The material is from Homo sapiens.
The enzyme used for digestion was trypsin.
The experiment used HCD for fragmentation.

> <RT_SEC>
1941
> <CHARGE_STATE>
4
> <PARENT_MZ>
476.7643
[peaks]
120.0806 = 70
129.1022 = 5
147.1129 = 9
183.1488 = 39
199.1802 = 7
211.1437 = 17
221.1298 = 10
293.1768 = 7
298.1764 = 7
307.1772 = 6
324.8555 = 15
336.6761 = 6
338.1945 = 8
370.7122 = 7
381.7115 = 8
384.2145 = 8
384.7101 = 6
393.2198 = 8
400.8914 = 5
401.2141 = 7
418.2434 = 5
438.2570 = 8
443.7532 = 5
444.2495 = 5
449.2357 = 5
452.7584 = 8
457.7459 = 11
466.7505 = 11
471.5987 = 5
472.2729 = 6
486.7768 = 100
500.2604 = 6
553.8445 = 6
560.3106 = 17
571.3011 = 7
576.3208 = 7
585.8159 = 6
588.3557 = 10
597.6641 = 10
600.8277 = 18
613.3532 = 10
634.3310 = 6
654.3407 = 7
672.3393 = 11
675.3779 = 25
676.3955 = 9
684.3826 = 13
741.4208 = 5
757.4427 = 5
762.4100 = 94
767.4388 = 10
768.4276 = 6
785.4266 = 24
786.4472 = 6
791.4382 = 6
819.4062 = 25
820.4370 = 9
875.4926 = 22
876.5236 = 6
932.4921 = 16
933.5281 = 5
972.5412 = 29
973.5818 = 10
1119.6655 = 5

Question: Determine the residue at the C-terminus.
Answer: K, that is, lysine.

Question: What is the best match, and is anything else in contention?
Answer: INRTQATFPISSLGDRK 99%

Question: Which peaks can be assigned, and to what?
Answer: 147.1129 (y1 +K); 418.2434 (y3 +DR); 588.3557 (y5 +LG); 675.3779 (y6 +S); 338.1945 (y6^2+); 762.4100 (y7 +S); 381.7115 (y7^2+); 875.4926 (y8 +I); 438.2570 (y8^2+); 972.5412 (y9 +P); 486.7768 (y9^2+); 324.8555 (y9^3+); 560.3106 (y10^2+ +F); 597.6641 (y16^3+); 613.3532 (b5); 307.1772 (b5^2+); 684.3826 (b6 +A); 785.4266 (b7 +T); 393.2198 (b7^2+); 932.4921 (b8 +F); 466.7505 (b8^2+); 129.1022 (y1-H2O); 401.2141 (y3-NH3); 384.2145 (b7-H2O^2+); 384.7101 (b7-NH3^2+); 457.7459 (b8-H2O^2+); 183.1488 (int. PI-CO); 211.1437 (int. PI); 298.1764 (int. PIS); 500.2604 (int. NRTQ); 120.0806 (immonium F)

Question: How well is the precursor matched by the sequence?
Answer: Theory gives m/z 476.7642; the error is then +0.3 ppm.

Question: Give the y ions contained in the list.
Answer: y1, y3, y5, y6, y7, y8, y9, y10 and y16.

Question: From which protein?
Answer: Protein 4.2 (EPB42, P16452), residues 72 to 88.